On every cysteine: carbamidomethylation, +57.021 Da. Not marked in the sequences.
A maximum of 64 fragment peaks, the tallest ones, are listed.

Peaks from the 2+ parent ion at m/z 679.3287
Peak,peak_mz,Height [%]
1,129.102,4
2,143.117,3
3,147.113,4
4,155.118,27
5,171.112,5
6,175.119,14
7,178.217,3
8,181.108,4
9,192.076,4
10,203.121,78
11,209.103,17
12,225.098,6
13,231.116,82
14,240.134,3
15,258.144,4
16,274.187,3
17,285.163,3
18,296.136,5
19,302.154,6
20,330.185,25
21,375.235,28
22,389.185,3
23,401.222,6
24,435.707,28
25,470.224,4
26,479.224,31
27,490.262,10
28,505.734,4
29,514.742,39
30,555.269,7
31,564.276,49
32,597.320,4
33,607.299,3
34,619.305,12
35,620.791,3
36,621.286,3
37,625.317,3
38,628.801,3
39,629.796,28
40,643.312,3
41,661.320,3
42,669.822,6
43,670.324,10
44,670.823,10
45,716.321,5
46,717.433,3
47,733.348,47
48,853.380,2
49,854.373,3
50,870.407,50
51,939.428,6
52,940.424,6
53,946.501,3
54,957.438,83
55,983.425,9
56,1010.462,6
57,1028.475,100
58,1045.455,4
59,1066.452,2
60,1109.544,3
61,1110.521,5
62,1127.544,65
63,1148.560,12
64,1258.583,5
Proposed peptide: VMVASHNEDTVR
P(correct): 99%
Alternatives: -
PTMs: none
Chemical formula: C55H92N18O20S
Calculated monoisotopic mass: 1356.6456 Da
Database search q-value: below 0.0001
Neutral mass: 1356.643 Da
Order not fixed by the main ion series: none
Ion assignments: 1028.475 -> y9, 957.438 -> y8, 231.116 -> b2, 203.121 -> a2, 1127.544 -> y10, 870.407 -> y7, 564.276 -> y10 2+, 733.348 -> y6, 514.742 -> y9 2+, 479.224 -> y8 2+, 435.707 -> y7 2+, 375.235 -> y3, 629.796 -> y11 2+, 330.185 -> b3, 175.119 -> y1, 619.305 -> y5, 670.823 -> p-NH3 2+, 490.262 -> y4, 670.324 -> p-H2O 2+, 983.425 -> b9, 555.269 -> y10-H2O 2+, 225.098 -> internal SH, 302.154 -> internal MVA, 1010.462 -> y9-H2O, 401.222 -> b4, 940.424 -> y8-H2O iso1, 939.428 -> y8-H2O, 171.112 -> internal VA, 1258.583 -> y11, 1110.521 -> y10-NH3, 296.136 -> internal ASH, 716.321 -> y6-NH3, 258.144 -> internal VAS, 597.320 -> a6, 505.734 -> y9-H2O 2+, 274.187 -> y2, 240.134 -> internal VAS-H2O, 621.286 -> y11-NH3 2+, 620.791 -> y11-H2O 2+, 389.185 -> internal MVAS, 625.317 -> b6, 143.117 -> internal VA-CO, 607.299 -> b6-H2O, 1109.544 -> y10-H2O, 853.380 -> y7-NH3

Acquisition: Organism(s): Homo sapiens. The digest was prepared with trypsin. The spectra were recorded on Orbitrap Fusion Lumos.